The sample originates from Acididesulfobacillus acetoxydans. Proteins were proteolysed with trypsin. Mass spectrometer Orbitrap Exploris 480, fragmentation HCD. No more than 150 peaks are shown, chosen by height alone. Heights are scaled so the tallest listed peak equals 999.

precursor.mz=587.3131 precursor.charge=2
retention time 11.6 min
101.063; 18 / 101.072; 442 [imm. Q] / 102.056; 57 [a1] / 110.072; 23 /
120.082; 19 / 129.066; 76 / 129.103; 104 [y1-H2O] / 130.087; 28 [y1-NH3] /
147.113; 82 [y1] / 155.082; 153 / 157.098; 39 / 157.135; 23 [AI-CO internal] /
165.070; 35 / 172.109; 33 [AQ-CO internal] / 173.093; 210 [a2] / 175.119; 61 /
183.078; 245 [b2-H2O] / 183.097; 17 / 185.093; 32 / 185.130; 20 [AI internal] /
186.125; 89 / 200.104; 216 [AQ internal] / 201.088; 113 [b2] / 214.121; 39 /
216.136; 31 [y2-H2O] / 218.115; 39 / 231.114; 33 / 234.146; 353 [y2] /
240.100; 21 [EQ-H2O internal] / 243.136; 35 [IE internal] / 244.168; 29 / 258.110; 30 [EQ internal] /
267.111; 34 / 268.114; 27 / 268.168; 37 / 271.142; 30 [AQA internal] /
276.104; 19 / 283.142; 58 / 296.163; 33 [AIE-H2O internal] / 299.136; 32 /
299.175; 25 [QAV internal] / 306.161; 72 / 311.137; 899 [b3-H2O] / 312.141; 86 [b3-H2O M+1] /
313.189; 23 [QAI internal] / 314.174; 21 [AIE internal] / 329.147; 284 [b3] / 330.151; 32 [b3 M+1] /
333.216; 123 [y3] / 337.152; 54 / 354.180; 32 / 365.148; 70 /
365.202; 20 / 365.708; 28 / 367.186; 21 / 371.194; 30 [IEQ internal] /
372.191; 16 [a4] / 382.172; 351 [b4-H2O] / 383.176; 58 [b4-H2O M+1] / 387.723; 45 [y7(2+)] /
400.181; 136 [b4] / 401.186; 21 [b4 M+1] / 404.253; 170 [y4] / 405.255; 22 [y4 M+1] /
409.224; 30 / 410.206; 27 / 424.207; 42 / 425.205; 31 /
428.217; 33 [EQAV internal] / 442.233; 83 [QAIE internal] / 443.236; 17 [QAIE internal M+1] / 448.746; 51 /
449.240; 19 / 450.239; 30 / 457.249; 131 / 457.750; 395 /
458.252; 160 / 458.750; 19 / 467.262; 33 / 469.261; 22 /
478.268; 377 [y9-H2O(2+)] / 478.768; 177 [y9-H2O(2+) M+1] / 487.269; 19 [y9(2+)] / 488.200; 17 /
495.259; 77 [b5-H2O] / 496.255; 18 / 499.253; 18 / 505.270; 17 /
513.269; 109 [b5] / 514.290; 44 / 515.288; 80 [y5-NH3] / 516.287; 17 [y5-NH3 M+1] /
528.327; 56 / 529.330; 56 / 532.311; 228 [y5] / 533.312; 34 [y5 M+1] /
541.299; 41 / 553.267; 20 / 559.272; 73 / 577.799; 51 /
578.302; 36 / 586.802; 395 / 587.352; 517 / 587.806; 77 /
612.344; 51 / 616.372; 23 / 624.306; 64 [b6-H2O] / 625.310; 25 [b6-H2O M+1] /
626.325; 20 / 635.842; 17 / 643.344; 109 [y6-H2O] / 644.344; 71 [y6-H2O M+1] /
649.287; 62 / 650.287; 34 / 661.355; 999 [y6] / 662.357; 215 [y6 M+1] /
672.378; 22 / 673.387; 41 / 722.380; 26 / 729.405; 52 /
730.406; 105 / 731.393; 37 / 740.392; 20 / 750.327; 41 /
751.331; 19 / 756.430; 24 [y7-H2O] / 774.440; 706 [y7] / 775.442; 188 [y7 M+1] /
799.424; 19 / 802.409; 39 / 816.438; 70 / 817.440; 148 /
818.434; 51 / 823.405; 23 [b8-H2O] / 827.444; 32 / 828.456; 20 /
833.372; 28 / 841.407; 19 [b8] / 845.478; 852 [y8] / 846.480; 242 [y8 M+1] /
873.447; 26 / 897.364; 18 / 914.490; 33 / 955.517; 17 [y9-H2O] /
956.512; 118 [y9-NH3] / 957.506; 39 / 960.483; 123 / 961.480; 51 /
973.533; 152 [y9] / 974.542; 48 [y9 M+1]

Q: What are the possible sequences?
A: EAQAIEQAVSK
P(correct): 99%

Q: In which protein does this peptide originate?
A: 3-isopropylmalate dehydrogenase (leuB, A0A8S0W8A3), residues 310 to 320.